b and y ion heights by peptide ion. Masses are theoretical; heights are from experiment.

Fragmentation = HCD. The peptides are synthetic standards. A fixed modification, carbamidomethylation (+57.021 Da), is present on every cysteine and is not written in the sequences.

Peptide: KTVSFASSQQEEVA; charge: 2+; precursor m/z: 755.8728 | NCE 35
* 189.123,81% = y2
* 230.150,19% = b2
* 329.218,45% = b3
* 416.250,32% = b4
* 468.743,15% = b9^2
* 532.772,40% = b10^2
* 563.319,64% = b5
* 597.293,45% = b11^2
* 634.356,100% = b6
* 721.388,64% = b7
* 808.420,36% = b8
* 936.479,81% = b9
* 1064.537,43% = b10
* 1322.622,38% = b12

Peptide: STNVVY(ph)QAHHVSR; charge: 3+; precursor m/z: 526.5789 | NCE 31
* 175.119,4% = y1
* 189.087,13% = b2
* 249.643,2% = y4^2
* 262.151,10% = y2
* 303.130,9% = b3
* 318.172,2% = y5^2
* 353.691,2% = y6^2
* 361.219,9% = y3
* 402.198,4% = b4
* 417.720,3% = y7^2
* 498.278,22% = y4
* 539.235,49% = y8^2
* 588.769,100% = y9^2
* 635.337,15% = y5
* 638.303,33% = y10^2
* 695.325,32% = y11^2
* 706.374,10% = y6
* 834.433,7% = y7
* 1077.463,10% = y8
* 1176.531,5% = y9

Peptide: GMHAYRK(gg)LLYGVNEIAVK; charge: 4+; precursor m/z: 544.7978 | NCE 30
* 147.113,39% = y1
* 246.181,21% = y2
* 317.218,51% = y3
* 326.128,25% = b3
* 337.198,7% = y6^2
* 397.165,13% = b4
* 430.302,41% = y4
* 468.912,7% = b11^3
* 479.737,7% = b7^2
* 536.279,31% = b8^2
* 559.345,35% = y5
* 582.963,4% = b14^3
* 592.821,32% = b9^2
* 663.374,5% = y16^3
* 673.388,100% = y6
* 702.864,96% = b11^2
* 752.398,32% = b12^2
* 772.456,5% = y7
* 809.420,11% = b13^2
* 829.478,11% = y8
* 873.941,12% = b14^2
* 1184.636,4% = b9

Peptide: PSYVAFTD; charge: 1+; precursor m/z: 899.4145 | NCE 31
* 185.092,23% = b2
* 235.092,8% = y2
* 348.155,100% = b3
* 447.224,51% = b4
* 518.261,59% = b5
* 665.329,15% = b6

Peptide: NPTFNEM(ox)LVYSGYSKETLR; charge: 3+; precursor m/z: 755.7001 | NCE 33
* 175.119,17% = y1
* 212.103,29% = b2
* 288.203,3% = y2
* 313.151,9% = b3
* 323.698,2% = y5^2
* 367.214,3% = y6^2
* 389.251,13% = y3
* 448.745,3% = y7^2
* 460.219,3% = b4
* 477.256,15% = y8^2
* 518.293,15% = y4
* 520.772,28% = y9^2
* 574.262,2% = b5
* 602.304,44% = y10^2
* 646.388,11% = y5
* 651.838,23% = y11^2
* 703.305,10% = b6
* 708.380,19% = y12^2
* 733.420,37% = y6
* 781.898,12% = y13^2
* 846.419,7% = y14^2
* 850.340,18% = b7
* 896.484,13% = y7
* 903.441,16% = y15^2
* 953.505,48% = y8
* 963.424,9% = b8
* 976.975,14% = y16^2
* 1027.499,11% = y17^2
* 1040.537,85% = y9
* 1062.492,3% = b9
* 1203.600,100% = y10
* 1302.669,27% = y11
* 1415.753,9% = y12

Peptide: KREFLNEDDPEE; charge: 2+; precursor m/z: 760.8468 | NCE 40
* 148.060,20% = y1
* 277.103,17% = y2
* 285.203,17% = b2
* 374.156,100% = y3
* 394.724,4% = b6^2
* 414.246,12% = b3
* 459.246,7% = b7^2
* 489.183,4% = y4
* 516.759,12% = b8^2
* 561.314,17% = b4
* 574.273,12% = b9^2
* 674.398,23% = b5
* 788.441,28% = b6
* 917.484,16% = b7
* 1032.511,49% = b8
* 1147.538,81% = b9

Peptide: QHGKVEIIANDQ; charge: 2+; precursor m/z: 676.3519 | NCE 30
* 147.076,77% = y1
* 262.103,100% = y2
* 266.125,13% = b2
* 323.146,10% = b3
* 376.146,44% = y3
* 447.183,38% = y4
* 488.782,8% = b9^2
* 560.267,26% = y5
* 603.317,26% = b11^2
* 612.323,10% = y11^2
* 673.352,5% = y6
* 679.352,13% = b6
* 792.436,23% = b7
* 905.520,21% = b8
* 976.557,13% = b9
* 1086.579,18% = y10

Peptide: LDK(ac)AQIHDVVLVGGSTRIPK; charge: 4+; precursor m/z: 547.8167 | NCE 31
* 147.113,20% = y1
* 229.118,18% = b2
* 244.166,24% = y2
* 379.730,4% = y7^2
* 399.224,13% = b3
* 408.240,28% = y8^2
* 457.775,21% = y9^2
* 482.248,18% = b8^2
* 493.288,5% = y14^3
* 514.317,15% = y10^2
* 531.783,25% = b9^2
* 563.851,6% = y11^2
* 581.317,19% = b10^2
* 597.348,17% = y17^3
* 654.049,25% = y18^3
* 670.898,6% = y13^2
* 687.393,5% = b12^2
* 692.392,30% = y19^3
* 739.428,15% = y14^2
* 758.452,23% = y7
* 815.473,100% = y8
* 859.999,7% = y16^2
* 895.518,14% = y17^2
* 914.542,31% = y9
* 916.505,11% = b17^2
* 1027.626,13% = y10
* 1062.558,11% = b9
* 1126.694,4% = y11
* 1161.626,18% = b10

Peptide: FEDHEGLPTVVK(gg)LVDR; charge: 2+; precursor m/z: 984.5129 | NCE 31
* 175.119,11% = y1
* 290.146,3% = y2
* 389.214,3% = y3
* 502.298,3% = y4
* 529.204,15% = b4
* 658.247,22% = b5
* 715.268,22% = b6
* 744.436,7% = y5
* 788.944,14% = y13^2
* 828.352,46% = b7
* 843.505,9% = y6
* 846.457,10% = y14^2
* 910.979,2% = y15^2
* 942.573,2% = y7
* 1043.621,3% = y8
* 1125.521,2% = b10
* 1140.674,100% = y9
* 1224.589,2% = b11
* 1253.758,7% = y10
* 1310.779,33% = y11
* 1439.822,14% = y12
* 1466.727,1% = b12
* 1793.907,2% = b15

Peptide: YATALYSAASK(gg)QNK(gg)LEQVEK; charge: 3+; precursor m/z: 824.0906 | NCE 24
* 147.113,2% = y1
* 235.108,19% = b2
* 276.155,4% = y2
* 336.155,11% = b3
* 375.224,3% = y3
* 407.193,8% = b4
* 503.282,4% = y4
* 520.277,12% = b5
* 632.325,4% = y5
* 683.340,4% = b6
* 736.397,4% = y10^2
* 745.409,5% = y6
* 779.913,11% = y11^2
* 815.431,17% = y12^2
* 850.950,16% = y13^2
* 894.466,51% = y14^2
* 975.998,100% = y15^2
* 987.547,2% = y7
* 1032.540,51% = y16^2
* 1068.058,31% = y17^2
* 1101.590,4% = y8
* 1118.582,47% = y18^2
* 1154.101,9% = y19^2
* 1229.648,3% = y9

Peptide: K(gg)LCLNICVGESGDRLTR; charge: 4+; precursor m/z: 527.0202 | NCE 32
* 175.119,11% = y1
* 258.634,2% = b3^2
* 273.180,9% = y4^2
* 356.229,6% = b2
* 372.197,6% = b5^2
* 389.251,2% = y3
* 402.720,14% = y7^2
* 428.739,5% = b6^2
* 467.241,6% = y8^2
* 495.752,91% = y9^2
* 508.754,2% = b7^2
* 516.260,14% = b3
* 545.286,90% = y10^2
* 625.301,100% = y11^2
* 629.344,10% = b4
* 651.321,5% = b10^2
* 681.843,18% = y12^2
* 738.865,5% = y13^2
* 743.387,28% = b5
* 856.471,11% = b6

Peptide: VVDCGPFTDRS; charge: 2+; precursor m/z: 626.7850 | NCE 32
* 199.144,21% = b2
* 262.151,10% = y2
* 314.171,10% = b3
* 361.677,4% = y6^2
* 377.178,5% = y3
* 390.188,1% = y7^2
* 470.203,4% = y8^2
* 478.226,9% = y4
* 527.717,1% = y9^2
* 625.294,5% = y5
* 722.347,35% = y6
* 779.368,52% = y7
* 939.399,39% = y8
* 1054.426,100% = y9
* 1153.494,10% = y10

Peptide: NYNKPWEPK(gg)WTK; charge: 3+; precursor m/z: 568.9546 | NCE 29
* 147.113,12% = y1
* 248.160,10% = y2
* 278.114,17% = b2
* 387.219,64% = y5^2
* 392.156,5% = b3
* 434.240,14% = y3
* 466.717,3% = b7^2
* 520.251,2% = b4
* 544.780,1% = y7^2
* 593.306,40% = y8^2
* 617.304,2% = b5
* 657.354,24% = y9^2
* 676.378,9% = y4
* 714.375,38% = y10^2
* 773.430,100% = y5
* 779.875,2% = b11^2
* 795.907,23% = y11^2
* 803.383,8% = b6
* 902.473,11% = y6
* 932.426,4% = b7
* 1088.552,7% = y7
* 1185.605,44% = y8